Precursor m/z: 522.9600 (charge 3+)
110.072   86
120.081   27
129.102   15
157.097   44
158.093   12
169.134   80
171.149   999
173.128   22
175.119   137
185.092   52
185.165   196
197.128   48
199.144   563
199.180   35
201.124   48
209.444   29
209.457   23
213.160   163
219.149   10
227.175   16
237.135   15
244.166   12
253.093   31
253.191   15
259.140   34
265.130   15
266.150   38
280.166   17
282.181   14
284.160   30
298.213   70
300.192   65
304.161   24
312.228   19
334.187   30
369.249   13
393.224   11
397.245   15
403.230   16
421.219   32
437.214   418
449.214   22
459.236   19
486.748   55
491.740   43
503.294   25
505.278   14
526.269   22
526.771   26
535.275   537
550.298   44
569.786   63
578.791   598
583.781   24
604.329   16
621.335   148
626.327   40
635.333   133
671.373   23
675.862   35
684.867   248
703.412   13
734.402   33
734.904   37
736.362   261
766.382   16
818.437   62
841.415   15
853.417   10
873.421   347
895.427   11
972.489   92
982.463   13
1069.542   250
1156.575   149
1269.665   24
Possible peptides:
* VVVLSPVHDAFVER - very strong, 99%
Calculated monoisotopic mass: 1565.8566 Da; Precursor error: +1.0 ppm; Cleavages seen: 13 of 13; Protein match: L-glutamate gamma-semialdehyde dehydrogenase (putA, P74275); Residues: 789-802; Neutral mass: 1565.858 Da; Order not fixed by the main ion series: none
Explained peaks:
- H immonium, 110.07
- F immonium, 120.08
- internal SP-CO, 157.10
- y1-NH3, 158.09
- internal PV-CO, 169.13
- a2, 171.15
- internal LS-CO, 173.13
- y1, 175.12
- internal SP, 185.09
- internal VL-CO, 185.17
- internal PV, 197.13
- b2, 199.14
- internal LS, 201.12
- internal VL, 213.16
- internal VH, 237.14
- internal HD, 253.09
- internal SPV-H2O, 266.15
- internal VLS-H2O, 282.18
- internal SPV, 284.16
- b3, 298.21
- internal VLS, 300.19
- y2, 304.16
- internal VVL, 312.23
- internal PVH, 334.19
- internal VLSP, 397.25
- y3, 403.23
- internal SPVH, 421.22
- y7++, 437.21
- internal PVHD, 449.21
- y8++, 486.75
- y9-H2O++, 526.27
- y9-H2O++ M+1, 526.77
- y9++, 535.28
- y4, 550.30
- y10-H2O++, 569.79
- y10++, 578.79
- y5, 621.34
- y11-H2O++, 626.33
- y11++, 635.33
- y12-H2O++, 675.86
- y12++, 684.87
- y13++, 734.40
- y13++ M+1, 734.90
- y6, 736.36
- y7, 873.42
- y8, 972.49
- y9, 1069.54
- y10, 1156.58
- y11, 1269.67

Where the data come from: This one is from Synechocystis sp. PCC 6803 substr. GT-I. Sample details: strain: PCC 6803 substrain GT-I; material: cells; medium: BG-11; setting: turbidostat photobioreactor, artificial day-night light regime, 7% CO2. The digest was prepared with trypsin. Instrument: Q Exactive HF; fragmentation: HCD.